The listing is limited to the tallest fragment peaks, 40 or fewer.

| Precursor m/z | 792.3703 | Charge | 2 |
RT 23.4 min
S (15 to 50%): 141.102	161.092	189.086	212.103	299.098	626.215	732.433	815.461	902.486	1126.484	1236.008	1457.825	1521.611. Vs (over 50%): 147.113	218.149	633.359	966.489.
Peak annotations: 147.113 = y1, 218.149 = y2, 633.359 = y6, 732.433 = y7, 966.489 = y9, 189.086 = b2, 815.461 = y8-CH4SO, 161.092 = a2
Best match: TSSNNNSM[+15.9949]VSNTLAK
Assignment confidence: 0.90
Next best: none
Monoisotopic mass: 1582.7257 Da | Error: +0.2 ppm | Matched intensity: 63% | Source protein: Nibrin (NBN, O60934) | Protein positions: 409-423 | Species: Homo sapiens

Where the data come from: Sample from Homo sapiens. Sample details: strain: OSU-CLL; material: cells; treatment: alkyne-tagged analog 19; time: 2 h; extract: click-chemistry biotin azide streptavidin pull-down, tryptic digest. Protease: trypsin. Peptides were fragmented with HCD and the spectra were recorded on Orbitrap Fusion Lumos.